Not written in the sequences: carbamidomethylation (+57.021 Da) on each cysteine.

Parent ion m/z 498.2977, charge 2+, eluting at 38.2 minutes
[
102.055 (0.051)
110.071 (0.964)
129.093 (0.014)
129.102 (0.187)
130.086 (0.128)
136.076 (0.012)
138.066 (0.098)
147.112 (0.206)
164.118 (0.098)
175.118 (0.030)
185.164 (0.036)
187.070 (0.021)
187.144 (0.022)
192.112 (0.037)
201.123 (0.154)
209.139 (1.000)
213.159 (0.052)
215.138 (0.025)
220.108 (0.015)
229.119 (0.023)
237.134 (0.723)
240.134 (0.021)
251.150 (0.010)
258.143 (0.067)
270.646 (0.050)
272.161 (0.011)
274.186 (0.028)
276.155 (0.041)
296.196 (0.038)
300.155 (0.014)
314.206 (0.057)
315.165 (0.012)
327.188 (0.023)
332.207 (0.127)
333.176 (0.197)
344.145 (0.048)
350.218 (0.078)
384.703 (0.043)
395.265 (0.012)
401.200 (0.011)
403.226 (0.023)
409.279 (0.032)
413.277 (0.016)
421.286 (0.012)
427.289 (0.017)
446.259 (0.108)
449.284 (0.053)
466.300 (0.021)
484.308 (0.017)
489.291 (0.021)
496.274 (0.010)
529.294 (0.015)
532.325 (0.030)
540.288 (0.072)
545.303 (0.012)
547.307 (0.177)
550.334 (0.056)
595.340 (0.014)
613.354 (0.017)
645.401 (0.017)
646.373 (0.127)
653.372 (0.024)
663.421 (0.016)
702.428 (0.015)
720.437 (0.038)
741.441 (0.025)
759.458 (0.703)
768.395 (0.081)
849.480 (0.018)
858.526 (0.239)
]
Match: HVLVTLGEK
Posterior probability: 0.99
Not ruled out: -
Modified residues: none | Precursor mass error: -0.3 ppm | Explained intensity: 85% | Bonds covered: 8 of 8 | Protein: Myosin light polypeptide 6 (MYL6, P60660) | Location: 111-119 | Precursor neutral mass: 994.581 Da
What each peak is: 147.112 (y1), 276.155 (y2), 333.176 (y3), 446.259 (y4), 547.307 (y5), 646.373 (y6), 759.458 (y7), 858.526 (y8), 237.134 (b2), 350.218 (b3), 449.284 (b4), 550.334 (b5), 663.421 (b6), 720.437 (b7), 849.480 (b8), 129.102 (y1-H2O), 130.086 (y1-NH3), 258.143 (y2-H2O), 315.165 (y3-H2O), 529.294 (y5-H2O), 741.441 (y7-H2O), 532.325 (b5-H2O), 645.401 (b6-H2O), 702.428 (b7-H2O), 209.139 (a2), 489.291 (p-H2O 2+), 185.164 (internal-VL-CO), 187.070 (internal-GE), 187.144 (internal-TL-CO), 201.123 (internal-VT), 213.159 (internal-VL), 215.138 (internal-TL), 272.161 (internal-TLG), 296.196 (internal-LVT-H2O), 300.155 (internal-LGE), 314.206 (internal-LVT), 401.200 (internal-TLGE), 413.277 (internal-VLVT), 427.289 (internal-LVTL), 102.055 (immonium E), 110.071 (immonium H)

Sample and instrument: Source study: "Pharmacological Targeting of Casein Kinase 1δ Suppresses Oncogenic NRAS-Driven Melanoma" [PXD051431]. Sample from Homo sapiens. For digestion, trypsin was used. The instrument was Q Exactive, and the fragmentation method was HCD.